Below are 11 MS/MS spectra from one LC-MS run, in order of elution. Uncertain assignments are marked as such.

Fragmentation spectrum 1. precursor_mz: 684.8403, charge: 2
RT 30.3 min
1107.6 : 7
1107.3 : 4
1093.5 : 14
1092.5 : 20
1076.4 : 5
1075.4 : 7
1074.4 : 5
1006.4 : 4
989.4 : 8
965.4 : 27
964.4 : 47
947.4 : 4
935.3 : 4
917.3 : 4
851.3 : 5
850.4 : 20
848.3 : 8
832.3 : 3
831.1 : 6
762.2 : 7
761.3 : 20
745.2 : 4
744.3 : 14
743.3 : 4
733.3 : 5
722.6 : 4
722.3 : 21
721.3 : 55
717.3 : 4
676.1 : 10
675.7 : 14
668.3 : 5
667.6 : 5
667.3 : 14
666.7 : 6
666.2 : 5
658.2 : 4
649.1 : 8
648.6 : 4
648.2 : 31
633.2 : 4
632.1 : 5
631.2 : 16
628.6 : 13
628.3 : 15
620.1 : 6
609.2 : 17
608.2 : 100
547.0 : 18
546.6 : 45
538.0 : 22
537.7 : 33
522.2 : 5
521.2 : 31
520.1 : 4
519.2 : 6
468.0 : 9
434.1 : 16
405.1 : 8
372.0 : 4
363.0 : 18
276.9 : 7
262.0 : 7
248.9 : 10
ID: LYQNEISSATSR (very high, 99%)
Assigned peaks:
ion	m/z
y2	262.0
b2	276.9
y3	363.0
b3	405.1
y4	434.1
b4	519.2
y5	521.2
y5 iso1	522.2
y10-18^2+	537.7
y10^2+	546.6
y6	608.2
y6 iso1	609.2
a5	620.1
y11^2+	628.3
b5-17	631.2
b5-17 iso1	632.1
b5	648.2
precursor-18^2+	675.7
y7	721.3
y7 iso1	722.3
a6	733.3
b6-18	743.3
b6-17	744.3
b6-17 iso1	745.2
b6	761.3
b6 iso1	762.2
b7	848.3
y8	850.4
y8 iso1	851.3
b8-18	917.3
b8	935.3
y9-17	947.4
y9	964.4
y9 iso1	965.4
b9-17	989.4
b9	1006.4
y10-18	1074.4
y10-17	1075.4
y10-17 iso1	1076.4
y10	1092.5
y10 iso1	1093.5

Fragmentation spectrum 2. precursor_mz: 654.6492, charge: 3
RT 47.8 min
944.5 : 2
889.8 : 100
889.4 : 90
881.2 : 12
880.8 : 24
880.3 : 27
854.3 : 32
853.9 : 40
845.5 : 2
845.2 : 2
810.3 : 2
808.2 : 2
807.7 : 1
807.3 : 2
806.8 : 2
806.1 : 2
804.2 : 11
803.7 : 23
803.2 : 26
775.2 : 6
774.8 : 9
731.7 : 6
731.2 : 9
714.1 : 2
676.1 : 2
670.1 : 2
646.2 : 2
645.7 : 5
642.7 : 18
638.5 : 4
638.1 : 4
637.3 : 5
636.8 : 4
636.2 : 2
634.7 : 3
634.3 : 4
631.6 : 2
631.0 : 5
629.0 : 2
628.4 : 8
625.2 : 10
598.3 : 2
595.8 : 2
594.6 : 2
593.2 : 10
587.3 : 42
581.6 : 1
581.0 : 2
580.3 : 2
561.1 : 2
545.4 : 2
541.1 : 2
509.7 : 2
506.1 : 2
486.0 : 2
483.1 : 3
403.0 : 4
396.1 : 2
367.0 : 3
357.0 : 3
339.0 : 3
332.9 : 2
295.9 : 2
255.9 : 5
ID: ALATGSWSVAAAHGYADGEK (high, 90%)
Assigned peaks:
ion	m/z
b5-18	396.1
y10^2+	509.7
y19-18^3+	625.2
y13^2+	638.5
y14^2+	731.2
y15^2+	774.8
y16^2+	803.2
y17^2+	853.9
y18-18^2+ or y18-17^2+	880.8
y18^2+	889.8
b10	944.5

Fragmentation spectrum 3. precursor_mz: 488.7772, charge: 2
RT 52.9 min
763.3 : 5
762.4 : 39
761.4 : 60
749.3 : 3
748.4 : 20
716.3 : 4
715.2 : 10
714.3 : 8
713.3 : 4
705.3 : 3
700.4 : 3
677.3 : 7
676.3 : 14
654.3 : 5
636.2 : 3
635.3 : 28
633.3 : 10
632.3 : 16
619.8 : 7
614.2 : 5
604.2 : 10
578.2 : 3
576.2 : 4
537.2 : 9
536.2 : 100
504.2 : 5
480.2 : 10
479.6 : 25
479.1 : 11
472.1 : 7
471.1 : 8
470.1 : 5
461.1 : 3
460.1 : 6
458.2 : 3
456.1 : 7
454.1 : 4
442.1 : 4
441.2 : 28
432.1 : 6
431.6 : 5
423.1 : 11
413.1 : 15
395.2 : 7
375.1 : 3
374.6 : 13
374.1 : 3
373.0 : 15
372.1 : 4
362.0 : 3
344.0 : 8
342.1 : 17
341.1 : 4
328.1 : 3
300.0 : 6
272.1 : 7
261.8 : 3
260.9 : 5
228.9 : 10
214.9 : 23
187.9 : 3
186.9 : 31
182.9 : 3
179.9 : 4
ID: LDLVYTPR (very high, 99%)
Assigned peaks:
ion	m/z
b2	228.9
y2	272.1
b3	342.1
y3	373.0
y3 iso1	374.1
y6^2+	374.6
b4-18	423.1
b4	441.2
b4 iso1	442.1
precursor-18^2+	479.6
y4	536.2
y4 iso1	537.2
b5	604.2
y5	635.3
y5 iso1	636.2
b6	705.3
y6	748.4
y6 iso1	749.3

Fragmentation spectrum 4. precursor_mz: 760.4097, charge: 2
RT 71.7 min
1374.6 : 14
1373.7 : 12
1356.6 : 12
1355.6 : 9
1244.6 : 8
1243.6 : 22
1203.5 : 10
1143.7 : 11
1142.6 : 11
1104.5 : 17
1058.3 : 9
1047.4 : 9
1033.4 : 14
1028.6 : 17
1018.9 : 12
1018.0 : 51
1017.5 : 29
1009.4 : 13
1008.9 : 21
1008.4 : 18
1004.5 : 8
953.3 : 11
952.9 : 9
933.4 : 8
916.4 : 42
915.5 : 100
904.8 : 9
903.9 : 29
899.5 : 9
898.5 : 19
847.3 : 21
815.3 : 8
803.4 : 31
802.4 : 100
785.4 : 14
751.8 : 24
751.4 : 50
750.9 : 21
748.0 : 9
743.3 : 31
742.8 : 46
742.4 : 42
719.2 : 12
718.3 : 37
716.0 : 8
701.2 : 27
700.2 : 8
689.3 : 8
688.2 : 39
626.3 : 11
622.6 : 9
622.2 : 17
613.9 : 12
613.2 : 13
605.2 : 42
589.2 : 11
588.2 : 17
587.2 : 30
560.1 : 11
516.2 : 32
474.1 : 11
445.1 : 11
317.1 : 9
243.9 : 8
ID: FETNLLNTAAQGLK (very high, 99%)
Assigned peaks:
ion	m/z
y3	317.1
y4	445.1
b4-18	474.1
y5	516.2
y6 or b5-18	587.2
b5	605.2
y12^2+	622.2
y7	688.2
y7 iso1	689.3
b6-18	700.2
b6-17	701.2
b6	718.3
b6 iso1	719.2
precursor-18^2+	751.4
y8	802.4
y8 iso1	803.4
b7-17	815.3
y9	915.5
y9 iso1	916.4
b8	933.4
b9	1004.5
y10	1028.6
b10-17	1058.3
y11	1142.6
b11	1203.5
y12	1243.6
y12 iso1	1244.6
b13-18 or y13-17	1355.6
b13-17	1356.6
b13	1373.7

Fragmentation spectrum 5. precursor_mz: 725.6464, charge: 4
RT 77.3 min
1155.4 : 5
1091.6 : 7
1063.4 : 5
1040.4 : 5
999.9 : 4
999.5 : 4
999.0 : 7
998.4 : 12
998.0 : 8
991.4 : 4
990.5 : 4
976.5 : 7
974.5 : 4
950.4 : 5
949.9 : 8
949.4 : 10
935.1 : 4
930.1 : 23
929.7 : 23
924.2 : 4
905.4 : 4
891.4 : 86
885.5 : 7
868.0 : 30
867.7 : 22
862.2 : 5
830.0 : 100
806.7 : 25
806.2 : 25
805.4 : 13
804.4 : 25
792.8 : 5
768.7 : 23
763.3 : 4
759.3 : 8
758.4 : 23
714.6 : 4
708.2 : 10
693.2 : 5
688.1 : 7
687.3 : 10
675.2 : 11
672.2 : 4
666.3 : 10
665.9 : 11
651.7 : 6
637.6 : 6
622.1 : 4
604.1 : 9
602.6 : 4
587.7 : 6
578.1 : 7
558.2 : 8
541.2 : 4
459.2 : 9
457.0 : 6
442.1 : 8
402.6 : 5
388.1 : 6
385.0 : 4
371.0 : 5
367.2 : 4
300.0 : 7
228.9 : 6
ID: IDAIAIGHNPPEDVNVIVEVPVGGHPIK (high, 90%)
From protein: Inorganic pyrophosphatase (ppa, A0A7Y2R880)
Assigned peaks:
ion	m/z
y16^3+	558.2
y19^3+	665.9
y22^3+	768.7
y8	804.4
y8 iso1	805.4
y23^3+	806.2
y24^3+	830.0
y25^3+	867.7
y26^3+	891.4
b9	905.4
y27^3+	929.7
y18^2+	949.4
y19^2+	998.4

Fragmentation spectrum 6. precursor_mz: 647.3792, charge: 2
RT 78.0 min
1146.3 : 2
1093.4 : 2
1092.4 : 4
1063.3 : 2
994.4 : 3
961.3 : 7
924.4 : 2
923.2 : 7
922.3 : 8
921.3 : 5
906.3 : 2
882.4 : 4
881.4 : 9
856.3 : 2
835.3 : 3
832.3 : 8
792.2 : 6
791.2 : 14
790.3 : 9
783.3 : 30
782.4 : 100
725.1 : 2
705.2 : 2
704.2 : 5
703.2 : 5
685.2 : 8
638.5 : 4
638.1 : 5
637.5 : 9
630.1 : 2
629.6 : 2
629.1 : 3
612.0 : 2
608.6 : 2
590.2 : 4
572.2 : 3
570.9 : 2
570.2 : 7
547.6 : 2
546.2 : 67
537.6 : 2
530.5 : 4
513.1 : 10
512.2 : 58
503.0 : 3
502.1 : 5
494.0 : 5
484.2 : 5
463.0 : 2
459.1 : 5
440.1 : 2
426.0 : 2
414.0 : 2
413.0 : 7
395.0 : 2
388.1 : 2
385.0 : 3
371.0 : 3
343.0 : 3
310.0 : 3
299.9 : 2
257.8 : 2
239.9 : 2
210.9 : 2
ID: SDPIVPLIANVR (very high, 99%)
Assigned peaks:
ion	m/z
y3-17	371.0
a4	385.0
y3	388.1
b4	413.0
b4 iso1	414.0
y4	459.1
a5	484.2
b5-18	494.0
b5	512.2
b5 iso1	513.1
y10^2+	546.2
y5	572.2
y7	782.4
y7 iso1	783.3
b8	835.3
y8	881.4
y8 iso1	882.4
b9	906.3
y9	994.4

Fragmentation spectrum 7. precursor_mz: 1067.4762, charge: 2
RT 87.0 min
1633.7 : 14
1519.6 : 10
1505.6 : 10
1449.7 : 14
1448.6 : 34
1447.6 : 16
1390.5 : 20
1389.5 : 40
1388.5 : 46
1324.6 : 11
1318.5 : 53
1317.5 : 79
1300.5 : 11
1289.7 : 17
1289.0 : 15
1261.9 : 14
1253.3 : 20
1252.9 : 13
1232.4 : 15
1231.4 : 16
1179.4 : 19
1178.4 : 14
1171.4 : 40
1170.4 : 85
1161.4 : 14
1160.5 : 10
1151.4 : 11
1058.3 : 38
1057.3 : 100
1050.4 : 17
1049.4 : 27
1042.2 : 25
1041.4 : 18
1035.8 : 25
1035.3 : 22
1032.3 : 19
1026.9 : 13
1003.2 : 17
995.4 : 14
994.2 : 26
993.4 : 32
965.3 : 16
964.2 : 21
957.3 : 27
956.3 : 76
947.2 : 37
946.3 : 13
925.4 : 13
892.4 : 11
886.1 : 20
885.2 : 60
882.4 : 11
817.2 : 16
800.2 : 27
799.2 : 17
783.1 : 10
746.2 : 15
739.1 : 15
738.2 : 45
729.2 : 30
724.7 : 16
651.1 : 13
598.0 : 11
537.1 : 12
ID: AGWGENMAFLTAM(ox)SNSFGAR (very high, 99%)
Assigned peaks:
ion	m/z
y5	537.1
b6-17	598.0
y6	651.1
b7-17	729.2
y7	738.2
y7 iso1	739.1
b7	746.2
b8-18	799.2
b8-17	800.2
b8	817.2
y8	885.2
y8 iso1	886.1
b9-18	946.3
b9-17	947.2
y9	956.3
y9 iso1	957.3
b9	964.2
b9 iso1	965.3
y18^2+	1003.2
y10	1057.3
b11-18	1160.5
b11-17	1161.4
y11	1170.4
y11 iso1	1171.4
b11	1178.4
b12-18	1231.4
y12	1317.5
y12 iso1	1318.5
y13	1388.5
y13 iso1	1389.5
y14	1519.6
y15	1633.7

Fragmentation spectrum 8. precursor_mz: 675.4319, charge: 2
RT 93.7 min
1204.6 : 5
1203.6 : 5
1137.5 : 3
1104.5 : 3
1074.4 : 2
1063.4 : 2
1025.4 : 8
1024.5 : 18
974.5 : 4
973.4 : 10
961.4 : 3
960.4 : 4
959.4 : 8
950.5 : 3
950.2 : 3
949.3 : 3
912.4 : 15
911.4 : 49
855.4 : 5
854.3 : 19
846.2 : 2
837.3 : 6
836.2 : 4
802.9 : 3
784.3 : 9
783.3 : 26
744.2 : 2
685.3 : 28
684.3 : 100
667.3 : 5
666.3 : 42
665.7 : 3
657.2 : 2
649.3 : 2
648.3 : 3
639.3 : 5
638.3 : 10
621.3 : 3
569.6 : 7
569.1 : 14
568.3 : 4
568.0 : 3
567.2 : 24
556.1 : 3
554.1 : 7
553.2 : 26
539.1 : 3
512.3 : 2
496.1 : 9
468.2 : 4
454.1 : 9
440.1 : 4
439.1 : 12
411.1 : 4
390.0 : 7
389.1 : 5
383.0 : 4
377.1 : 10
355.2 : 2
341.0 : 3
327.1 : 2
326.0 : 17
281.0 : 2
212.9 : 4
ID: LVIIGAVPPIMVK (low, 45%); LVIIGAVPPLMVK (low, 45%); LVLIGAVPPIMVK (very low, 5%)
Assigned peaks for the first candidate:
ion	m/z
b2	212.9
b3	326.0
y3	377.1
a4	411.1
b4	439.1
b4 iso1	440.1
a5	468.2
b5	496.1
b6	567.2
b6 iso1	568.0
y5-18 or y11^2+	569.1
a7	638.3
b7-18	648.3
y6	684.3
y6 iso1	685.3
y7	783.3
y7 iso1	784.3
y8-17	837.3
y8	854.3
y8 iso1	855.4
y9	911.4
y9 iso1	912.4
b10	973.4
b10 iso1	974.5
y10	1024.5
y10 iso1	1025.4
b11	1104.5
y11	1137.5
b12	1203.6

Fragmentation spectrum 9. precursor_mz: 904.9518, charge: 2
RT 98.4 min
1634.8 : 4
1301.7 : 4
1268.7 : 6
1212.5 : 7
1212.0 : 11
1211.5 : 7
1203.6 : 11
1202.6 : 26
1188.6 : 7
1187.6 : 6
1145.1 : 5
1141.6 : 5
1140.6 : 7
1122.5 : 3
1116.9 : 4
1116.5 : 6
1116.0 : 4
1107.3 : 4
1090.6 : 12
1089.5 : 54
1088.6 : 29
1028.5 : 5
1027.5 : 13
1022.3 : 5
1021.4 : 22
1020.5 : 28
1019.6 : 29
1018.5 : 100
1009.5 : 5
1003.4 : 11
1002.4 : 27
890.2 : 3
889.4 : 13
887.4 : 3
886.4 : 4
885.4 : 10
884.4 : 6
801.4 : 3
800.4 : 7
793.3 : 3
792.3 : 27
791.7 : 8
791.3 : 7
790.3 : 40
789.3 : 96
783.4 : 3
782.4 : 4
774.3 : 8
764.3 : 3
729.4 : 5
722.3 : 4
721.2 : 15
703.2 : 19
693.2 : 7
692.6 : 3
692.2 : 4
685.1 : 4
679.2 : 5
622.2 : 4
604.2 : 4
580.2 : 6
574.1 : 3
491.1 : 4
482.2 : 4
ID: TYDLEVWLPGQNAFR (high, 90%)
Assigned peaks:
ion	m/z
b5-18	604.2
b5	622.2
y6	692.2
a6	693.2
b6-18	703.2
b6	721.2
b6 iso1	722.3
y7	789.3
y7 iso1	790.3
y8-18	884.4
y8-17	885.4
y8-17 iso1	886.4
b7-18	889.4
b7-18 iso1	890.2
b8-18	1002.4
b8-18 iso1	1003.4
y9	1088.6
a9	1089.5
y10	1187.6
b14	1634.8

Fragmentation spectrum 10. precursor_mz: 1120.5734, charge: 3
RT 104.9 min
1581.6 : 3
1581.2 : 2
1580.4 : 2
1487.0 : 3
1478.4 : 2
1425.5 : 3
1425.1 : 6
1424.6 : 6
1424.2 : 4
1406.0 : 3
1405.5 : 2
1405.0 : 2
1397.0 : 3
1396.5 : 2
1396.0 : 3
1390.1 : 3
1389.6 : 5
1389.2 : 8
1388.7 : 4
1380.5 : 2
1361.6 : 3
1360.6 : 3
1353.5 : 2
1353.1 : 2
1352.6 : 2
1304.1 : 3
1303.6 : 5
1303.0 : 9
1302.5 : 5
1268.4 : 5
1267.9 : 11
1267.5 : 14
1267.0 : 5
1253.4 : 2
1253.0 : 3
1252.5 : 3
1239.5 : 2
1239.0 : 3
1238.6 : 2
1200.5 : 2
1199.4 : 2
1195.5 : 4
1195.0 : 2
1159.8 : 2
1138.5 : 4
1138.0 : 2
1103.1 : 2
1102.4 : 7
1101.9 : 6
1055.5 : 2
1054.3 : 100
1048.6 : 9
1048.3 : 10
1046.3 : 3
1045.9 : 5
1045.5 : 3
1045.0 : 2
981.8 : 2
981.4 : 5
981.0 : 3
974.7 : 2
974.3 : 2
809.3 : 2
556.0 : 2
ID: TVPSQAGDAGSDALEPLVADATVLAVIQGHSNQK (high, 90%)
Assigned peaks:
ion	m/z
y32-18^3+ or y32-17^3+	1048.3
y32^3+	1054.3
y25^2+	1267.5
y26^2+	1303.0
y28^2+	1388.7
y29^2+	1424.2
y32^2+	1580.4

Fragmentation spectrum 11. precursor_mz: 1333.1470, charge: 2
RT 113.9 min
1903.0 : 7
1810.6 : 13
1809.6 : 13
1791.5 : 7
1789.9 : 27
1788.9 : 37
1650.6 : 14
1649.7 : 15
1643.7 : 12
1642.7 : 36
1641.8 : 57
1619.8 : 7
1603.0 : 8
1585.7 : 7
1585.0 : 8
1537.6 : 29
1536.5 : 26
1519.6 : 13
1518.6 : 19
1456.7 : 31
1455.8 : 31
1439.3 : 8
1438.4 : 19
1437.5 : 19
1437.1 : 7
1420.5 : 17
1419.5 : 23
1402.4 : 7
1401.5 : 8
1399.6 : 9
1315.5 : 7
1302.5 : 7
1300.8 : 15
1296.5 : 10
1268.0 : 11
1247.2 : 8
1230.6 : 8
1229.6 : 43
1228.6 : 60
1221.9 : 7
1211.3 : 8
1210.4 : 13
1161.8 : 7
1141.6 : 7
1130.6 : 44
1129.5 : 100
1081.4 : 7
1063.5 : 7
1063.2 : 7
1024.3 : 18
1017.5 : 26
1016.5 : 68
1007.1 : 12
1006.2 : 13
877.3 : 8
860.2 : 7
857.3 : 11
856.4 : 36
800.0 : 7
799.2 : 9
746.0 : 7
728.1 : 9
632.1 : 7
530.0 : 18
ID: EEC(cam)ETDLFGEQVVLC(cam)GGLVELIR (high, 90%)
Assigned peaks:
ion	m/z
b4-18	530.0
b5-17	632.1
b6-18	746.0
y7	799.2
y8	856.4
y8 iso1	857.3
b7-17	860.2
b7	877.3
b8-18	1006.2
y9	1016.5
y9 iso1	1017.5
b8	1024.3
b9-18	1063.5
b9	1081.4
y10	1129.5
y10 iso1	1130.6
b10	1210.4
b10 iso1	1211.3
y11	1228.6
y11 iso1	1229.6
b12-18	1419.5
b12	1437.5
b12 iso1	1438.4
y13	1455.8
y13 iso1	1456.7
b13-18	1518.6
b13-18 iso1	1519.6
b13	1536.5
b13 iso1	1537.6
y15	1641.8
y15 iso1	1642.7
b14	1649.7
b14 iso1	1650.6
y16	1788.9
y16 iso1	1789.9
b15-18	1791.5
b15	1809.6
b15 iso1	1810.6

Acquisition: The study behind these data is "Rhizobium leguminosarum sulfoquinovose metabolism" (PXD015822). The sample is from Rhizobium cf. leguminosarum. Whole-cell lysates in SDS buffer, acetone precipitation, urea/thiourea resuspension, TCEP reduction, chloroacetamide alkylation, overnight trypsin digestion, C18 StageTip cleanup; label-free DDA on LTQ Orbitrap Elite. Conditions of this sample: material: whole cell lysate; treatment: sulfoquinovose. The protease used was trypsin. Mass spectrometer LTQ Orbitrap Elite, fragmentation CID. Fragment tolerance: 0.5 m/z.